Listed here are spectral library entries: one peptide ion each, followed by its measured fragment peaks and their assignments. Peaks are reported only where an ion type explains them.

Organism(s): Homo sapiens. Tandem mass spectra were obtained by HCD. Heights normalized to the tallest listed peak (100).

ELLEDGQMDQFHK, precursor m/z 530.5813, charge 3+
215.1390;100% "a2"
120.0809;62% "imm(F)"
129.1023;48% "y1-H2O"
110.0715;45% "imm(H)"
243.1338;44% "b2"
147.1128;43% "y1"
608.7578;39% "y10-H2O^2"
553.2377;38% "y9^2"
674.3206;37% "y5"
130.0863;27% "y1-NH3"
495.7230;22% "y8^2"
284.1717;19% "y2"
559.2943;17% "y4"
301.1142;16% "DGQ internal"
1105.4745;15% "y9"
617.7657;13% "y10^2"
Chance of being right: 99%

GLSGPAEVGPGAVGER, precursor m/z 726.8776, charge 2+
742.3836;100% "y8"
841.4506;51% "y9"
685.3629;32% "y7"
970.5013;21% "y10"
569.7965;17% "y12^2"
1138.5795;14% "y12"
143.1178;13% "a2"
171.1128;12% "b2"
361.1830;10% "y3"
175.1193;10% "y1"
1041.5245;9% "y11"
397.2077;9% "PAEV internal"
201.1240;9% "LS internal"
169.0965;8% "PA internal"
298.1394;8% "PAE internal"
454.2289;8% "PAEVG internal"
258.1443;5% "b3"
141.1022;5% "PA-CO internal"
226.1189;5% "GPA internal"
1195.5967;5% "y13"
240.1342;4% "b3-H2O"
460.2535;4% "y4"
297.1558;4% "b4-H2O"
717.8626;4% "precursor-H2O^2"
355.1597;4% "GPAE internal"
598.2980;4% "y13^2"
155.0816;4% "GP internal"
1282.6293;4% "y14"
229.1187;4% "EV internal"
183.1129;4% "LS-H2O internal"
242.1127;4% "SGP internal"
313.1488;3% "SGPA internal"
594.2911;3% "b7-H2O"
711.3625;3% "b8"
Chance of being right: 99%

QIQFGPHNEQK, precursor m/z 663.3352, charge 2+
654.8241;100% "precursor-NH3^2"
214.1547;98% "a2"
353.1808;69% "b3-NH3"
809.3884;68% "y7"
101.0713;68% "a1"
654.3275;65% "precursor-H2O^2"
956.4557;58% "y8"
129.1023;51% "y1-H2O"
1067.4923;48% "y9-NH3"
242.1493;39% "b2"
147.1127;35% "y1"
224.1395;32% "b2-H2O"
752.3679;31% "y6"
518.2578;28% "y4"
258.1444;27% "y2-NH3"
534.2520;27% "y9-NH3^2"
352.1983;26% "b3-H2O"
225.1233;23% "b2-NH3"
130.0863;23% "y1-NH3"
110.0716;21% "imm(H)"
1084.5175;19% "y9"
370.2094;19% "b3"
120.0810;18% "imm(F)"
155.0813;17% "GP internal"
1034.4774;17% "b9-NH3"
275.1710;16% "y2"
257.1606;13% "y2-H2O"
478.7327;13% "y8^2"
1066.5031;13% "y9-H2O"
1033.4745;12% "b9-H2O"
791.3893;11% "b7-NH3"
581.2773;10% "b10-H2O^2"
792.3688;10% "y7-NH3"
939.4351;8% "y8-NH3"
533.7609;8% "y9-H2O^2"
Chance of being right: 99%

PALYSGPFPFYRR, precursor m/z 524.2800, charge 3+
701.8683;100% "y11^2"
737.3872;83% "y12^2"
645.3261;74% "y10^2"
169.0975;51% "b2"
563.7944;45% "y9^2"
141.1025;35% "a2"
282.1814;14% "b3"
721.3788;14% "y5-NH3"
136.0761;13% "imm(Y)"
520.2790;12% "y8^2"
175.1194;10% "y1"
1109.5576;8% "y9-NH3"
369.7063;7% "y5^2"
491.7679;4% "y7^2"
1022.5259;4% "y8-NH3"
157.1341;4% "AL-CO internal"
636.3215;4% "y10-H2O^2"
120.0816;4% "imm(F)"
868.4498;3% "y6-NH3"
693.3619;3% "y11-NH3^2"
1126.5862;3% "y9"
589.2958;3% "b6"
965.5063;2% "y7-NH3"
494.2887;2% "y3"
728.3832;2% "y12-H2O^2"
185.1289;1% "AL internal"
624.3311;1% "y4-NH3"
242.1137;1% "SGP internal"
155.0818;1% "GP internal"
1272.6207;1% "y10-NH3"
251.1032;1% "YS internal"
112.0878;1% "imm(R-NH3)"
Chance of being right: 99%